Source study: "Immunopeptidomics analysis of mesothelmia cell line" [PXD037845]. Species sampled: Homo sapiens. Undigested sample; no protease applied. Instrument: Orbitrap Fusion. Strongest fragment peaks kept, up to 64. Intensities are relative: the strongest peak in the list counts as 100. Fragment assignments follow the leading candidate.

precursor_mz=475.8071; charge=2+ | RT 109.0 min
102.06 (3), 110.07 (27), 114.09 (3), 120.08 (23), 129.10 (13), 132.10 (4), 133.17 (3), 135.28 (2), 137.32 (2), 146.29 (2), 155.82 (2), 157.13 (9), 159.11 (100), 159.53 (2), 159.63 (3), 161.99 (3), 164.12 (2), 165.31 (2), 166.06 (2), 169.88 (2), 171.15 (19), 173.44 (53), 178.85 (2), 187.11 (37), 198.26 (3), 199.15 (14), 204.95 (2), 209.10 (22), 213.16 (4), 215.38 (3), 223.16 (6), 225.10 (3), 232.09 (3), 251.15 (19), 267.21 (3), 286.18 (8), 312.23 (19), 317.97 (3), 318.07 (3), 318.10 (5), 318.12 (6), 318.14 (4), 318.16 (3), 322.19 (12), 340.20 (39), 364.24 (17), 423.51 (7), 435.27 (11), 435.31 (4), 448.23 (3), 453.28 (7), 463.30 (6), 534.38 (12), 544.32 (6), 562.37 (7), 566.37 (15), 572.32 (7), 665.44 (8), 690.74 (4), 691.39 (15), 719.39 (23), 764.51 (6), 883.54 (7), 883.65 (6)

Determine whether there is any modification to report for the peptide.
The answer is no.

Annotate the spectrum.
{"y1 +L": 132.10, "y3 +HA": 340.20, "y4 +L": 453.28, "y5 +L": 566.37, "y6 +V": 665.44, "y7 +V": 764.51, "b2 +SV": 187.11, "b3 +V": 286.18, "y1-H2O": 114.09, "y3-H2O": 322.19, "y4-H2O": 435.27, "a2": 159.11, "int(VVL)": 312.23, "int(LLH)": 364.24, "int(VLLH)": 463.30, "imm H": 110.07}

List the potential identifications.
1. SVVVLLHAL (prob. 0.99)

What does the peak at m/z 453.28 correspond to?
It is y4 at m/z 453.28: the last 4 residues (LHAL), charge 1+.

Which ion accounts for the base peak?
At m/z 159.11 the ion is a2, which denotes the first 2 residues (SV), charge 1+, minus CO.